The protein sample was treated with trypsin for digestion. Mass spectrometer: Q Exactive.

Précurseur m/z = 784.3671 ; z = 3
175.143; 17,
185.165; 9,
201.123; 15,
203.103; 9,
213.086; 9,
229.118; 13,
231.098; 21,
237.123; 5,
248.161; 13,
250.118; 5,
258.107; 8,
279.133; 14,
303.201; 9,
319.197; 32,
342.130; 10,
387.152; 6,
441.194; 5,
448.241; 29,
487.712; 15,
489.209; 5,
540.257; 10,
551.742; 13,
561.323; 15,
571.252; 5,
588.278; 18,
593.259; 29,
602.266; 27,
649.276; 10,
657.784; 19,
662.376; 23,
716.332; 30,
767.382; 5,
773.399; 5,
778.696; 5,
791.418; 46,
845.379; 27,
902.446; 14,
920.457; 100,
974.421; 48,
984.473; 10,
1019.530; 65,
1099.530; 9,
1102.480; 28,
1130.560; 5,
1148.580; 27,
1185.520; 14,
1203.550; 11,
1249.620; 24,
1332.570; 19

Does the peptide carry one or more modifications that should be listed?
No.

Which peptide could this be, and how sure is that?
YTSHVQEEQTEVEETIEATK (very high, 99%)

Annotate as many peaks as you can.
248.161,y2
319.197,y3
448.241,y4
561.323,y5
662.376,y6
791.418,y7
920.457,y8
1019.530,y9
1148.580,y10
1249.620,y11
489.209,b4
588.278,b5
716.332,b6
845.379,b7
974.421,b8
487.712,b8(2+)
1102.480,b9
551.742,b9(2+)
602.266,b10(2+)
1332.570,b11
773.399,y7-18
902.446,y8-18
1130.560,y10-18
1185.520,b10-18
593.259,b10-18(2+)
657.784,b11-18(2+)
237.123,a2
778.696,precursor-17(3+)
201.123,internal EV-28
203.103,internal TE-28
213.086,internal TE-18
229.118,internal EV
231.098,internal TE
258.107,internal QE
387.152,internal QEE

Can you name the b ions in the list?
b4, b5, b6, b7, b8, b9, b10 and b11.

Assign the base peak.
The ion y8 gives the peak at m/z 920.457; it corresponds to the last 8 residues (EETIEATK), charge 1+.